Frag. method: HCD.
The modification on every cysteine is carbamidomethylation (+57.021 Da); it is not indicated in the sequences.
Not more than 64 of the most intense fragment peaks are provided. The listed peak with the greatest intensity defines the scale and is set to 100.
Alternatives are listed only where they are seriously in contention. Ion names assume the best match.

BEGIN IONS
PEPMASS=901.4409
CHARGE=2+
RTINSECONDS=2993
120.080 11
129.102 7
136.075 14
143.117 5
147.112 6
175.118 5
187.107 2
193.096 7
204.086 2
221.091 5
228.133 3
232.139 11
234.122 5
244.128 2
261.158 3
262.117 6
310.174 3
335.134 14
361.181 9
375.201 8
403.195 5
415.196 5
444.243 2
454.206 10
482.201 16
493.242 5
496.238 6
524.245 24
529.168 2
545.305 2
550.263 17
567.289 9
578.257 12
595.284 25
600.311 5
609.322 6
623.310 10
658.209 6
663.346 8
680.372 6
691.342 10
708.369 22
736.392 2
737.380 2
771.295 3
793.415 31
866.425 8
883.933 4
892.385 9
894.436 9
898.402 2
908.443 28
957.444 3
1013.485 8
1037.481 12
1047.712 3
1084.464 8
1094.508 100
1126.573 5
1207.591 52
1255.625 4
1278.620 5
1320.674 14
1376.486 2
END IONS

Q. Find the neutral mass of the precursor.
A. 1800.867 Da, from (m/z − 1.00728) × 2.

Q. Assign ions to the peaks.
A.
y10: 1094.508
y11: 1207.591
y7: 793.415
y8: 908.443
b5: 595.284
y4: 524.245
b6: 708.369
b4: 482.201
Y immonium: 136.075
y12: 1320.674
b3: 335.134
y9: 1037.481
b5-17: 578.257
y2: 232.139
F immonium: 120.080
b6-17: 691.342
y5: 623.310
a4: 454.206
y3: 361.181
b8: 894.436
a5: 567.289
internal NFL: 375.201
a2: 193.096
a6: 680.372
internal NF: 262.117
b2: 221.091
b12: 1278.620
internal NF-28: 234.122
y1: 175.118
internal FL: 261.158
y6: 736.392

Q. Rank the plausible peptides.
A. {"GYNFLIGEDGLVYEGR": "99%"}

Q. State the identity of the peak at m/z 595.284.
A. Ion: b5. m/z: 595.284. Corresponds to the first 5 residues (GYNFL), charge 1+.